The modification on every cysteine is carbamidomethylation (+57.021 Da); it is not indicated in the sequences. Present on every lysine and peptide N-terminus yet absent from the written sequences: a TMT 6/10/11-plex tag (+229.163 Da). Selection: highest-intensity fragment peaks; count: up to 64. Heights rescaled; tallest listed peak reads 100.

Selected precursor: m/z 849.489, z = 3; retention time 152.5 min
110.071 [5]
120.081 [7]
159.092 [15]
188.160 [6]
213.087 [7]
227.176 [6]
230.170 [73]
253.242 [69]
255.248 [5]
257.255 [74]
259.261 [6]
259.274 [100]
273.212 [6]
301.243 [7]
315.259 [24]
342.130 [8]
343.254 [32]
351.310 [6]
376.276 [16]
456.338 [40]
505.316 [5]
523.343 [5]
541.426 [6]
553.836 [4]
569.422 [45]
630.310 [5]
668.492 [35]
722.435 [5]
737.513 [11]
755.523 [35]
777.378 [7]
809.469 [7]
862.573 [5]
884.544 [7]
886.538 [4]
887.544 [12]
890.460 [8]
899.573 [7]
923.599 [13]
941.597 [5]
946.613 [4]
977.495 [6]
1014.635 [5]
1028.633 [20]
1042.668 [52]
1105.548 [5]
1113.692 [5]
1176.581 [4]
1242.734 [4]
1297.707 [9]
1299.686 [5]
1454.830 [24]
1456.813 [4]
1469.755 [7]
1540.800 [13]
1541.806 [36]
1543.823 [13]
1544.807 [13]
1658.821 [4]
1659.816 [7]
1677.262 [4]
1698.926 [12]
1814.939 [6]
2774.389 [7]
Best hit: IILVSWSPDEAPM[Oxidation]KEK
How sure: 0.99
Modified residues: oxidation on M13 | Formula: C108[13C]12H195N22[15N]3O32S | Monoisotopic mass: 2545.4434 Da | Intensity explained: 46% | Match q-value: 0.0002 | Observed mass: 2545.445 Da | Order taken from the database: P8-A11, P12-M13
Matched peaks:
159.092	imm. W
230.170	whole tag
315.259	a1
342.130	internal-PDE
343.254	b1
376.276	y1
456.338	b2
505.316	y2
541.426	a3
553.836	y5 2+
569.422	b3
668.492	b4
737.513	b5-H2O
755.523	b5
862.573	y3
923.599	b6-H2O
941.597	b6
1028.633	b7
1042.668	y5-CH4SO
1454.830	y9-CH4SO

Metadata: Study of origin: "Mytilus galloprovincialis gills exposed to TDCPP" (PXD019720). Material from Mytilus galloprovincialis was analysed. Experimental condition: run type: fraction series; material: gills; mixed conditions: control, solvent control (acetone) and TDCPP 10 µg/L at 7 and 28 days; extract: high pH reversed-phase peptide fraction; fraction: fraction 7. Protease for the digest: trypsin. Analysis was carried out on LTQ Orbitrap Elite.